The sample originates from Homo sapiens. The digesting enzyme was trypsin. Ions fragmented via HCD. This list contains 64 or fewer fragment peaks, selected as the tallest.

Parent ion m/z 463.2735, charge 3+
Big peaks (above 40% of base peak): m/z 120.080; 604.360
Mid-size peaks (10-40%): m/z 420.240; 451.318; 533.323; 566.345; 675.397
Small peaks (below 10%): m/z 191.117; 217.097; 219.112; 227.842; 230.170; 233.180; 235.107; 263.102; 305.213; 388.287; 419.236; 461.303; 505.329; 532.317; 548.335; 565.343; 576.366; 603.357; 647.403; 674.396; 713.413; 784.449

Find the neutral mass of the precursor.
It comes to 1386.799 Da, via (m/z − 1.00728) × 3.

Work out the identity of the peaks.
120.080: imm F, 191.117: int(AF-28), 219.112: int(AF), 235.107: int(FD-28), 263.102: int(FD), 305.213: cleaved tag, 420.240: b1, 451.318: y1, 505.329: a2, 533.323: b2, 548.335: y2-18, 566.345: y2, 576.366: a3, 604.360: b3, 647.403: a4, 675.397: b4, 713.413: y3, 784.449: y4

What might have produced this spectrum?
[TMTpro]-DLAAFDK[TMTpro]
Est. probability: 99%